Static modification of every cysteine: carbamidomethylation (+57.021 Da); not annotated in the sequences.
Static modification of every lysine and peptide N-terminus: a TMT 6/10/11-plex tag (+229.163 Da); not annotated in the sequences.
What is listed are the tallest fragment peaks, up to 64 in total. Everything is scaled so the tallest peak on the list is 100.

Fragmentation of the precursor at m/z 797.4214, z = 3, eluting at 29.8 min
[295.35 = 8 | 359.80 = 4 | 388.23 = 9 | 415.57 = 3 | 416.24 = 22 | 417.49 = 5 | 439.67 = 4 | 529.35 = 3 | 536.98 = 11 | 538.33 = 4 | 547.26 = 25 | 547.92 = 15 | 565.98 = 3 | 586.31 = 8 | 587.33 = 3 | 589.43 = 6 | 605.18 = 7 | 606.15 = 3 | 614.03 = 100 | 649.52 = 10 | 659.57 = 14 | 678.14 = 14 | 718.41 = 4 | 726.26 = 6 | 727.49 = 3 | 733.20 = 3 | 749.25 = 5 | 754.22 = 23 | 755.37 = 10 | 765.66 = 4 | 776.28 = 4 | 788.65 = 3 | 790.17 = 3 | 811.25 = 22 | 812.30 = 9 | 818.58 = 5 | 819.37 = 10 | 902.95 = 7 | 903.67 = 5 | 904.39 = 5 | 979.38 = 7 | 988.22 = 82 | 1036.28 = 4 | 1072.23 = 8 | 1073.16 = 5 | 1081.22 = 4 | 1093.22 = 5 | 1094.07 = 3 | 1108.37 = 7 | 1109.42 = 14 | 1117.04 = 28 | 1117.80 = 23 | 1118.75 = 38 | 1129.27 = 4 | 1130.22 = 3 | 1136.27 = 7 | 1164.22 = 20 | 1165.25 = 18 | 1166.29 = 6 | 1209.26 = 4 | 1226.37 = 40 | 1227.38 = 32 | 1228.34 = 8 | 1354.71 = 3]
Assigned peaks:
ion	m/z
y(3)	589.43
y(4)	718.41
y(4)^2	359.80
y(6)	904.39
y(8)^2	536.98
y(10)	1226.37
y(10)^2	614.03
y(11)^2	649.52
y(12)	1354.71
y(12)^2	678.14
y(15)^2	819.37
y(17)^2	902.95
y(19)^2	988.22
b(2)	416.24
b(4)	586.31
b(6)	754.22
b(7)	811.25
b(9)	1036.28
b(10)	1093.22
b(10)^2	547.26
b(11)	1164.22
b(13)^2	659.57
b(20)^2	1108.37
a(2)	388.23
b(4) M+1	587.33
b(6) M+1	755.37
b(7) M+1	812.30
b(10) M+1	1094.07
b(11) M+1	1165.25
y(10) M+1	1227.38
Suggested sequence: GEP[Oxidation]GPAGPQGAPGPAGEEGKR (prob. 90%)
PTMs: oxidation on P3; Elemental formula: C96[13C]8H166N28[15N]2O34; Theoretical neutral mass: 2389.2392 Da; Precursor error: +1.3 ppm; Matched intensity: 68%; Backbone bonds with an ion: 12 of 20; Protein match: Collagen alpha-1(II) chain (COL2A1, P02458); Precursor neutral mass: 2389.242 Da; Stretches of unproven order: G1-E2, P3-G4, P5-A6, P8-Q9, P12-G13, P14-A15, G16-E17, G19-K20

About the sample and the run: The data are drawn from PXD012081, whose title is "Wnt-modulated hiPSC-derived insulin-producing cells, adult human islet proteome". This sample is of Homo sapiens origin. Sample details: run type: fraction series; material: hiPSC-derived pancreatic endocrine cells and adult pancreatic islets (mixed in TMT pool); extract: basic pH reversed-phase peptide fraction. enzyme=trypsin. MS/MS on Orbitrap Fusion, fragmentation by CID. Expect fragment mass errors of up to 0.5 m/z.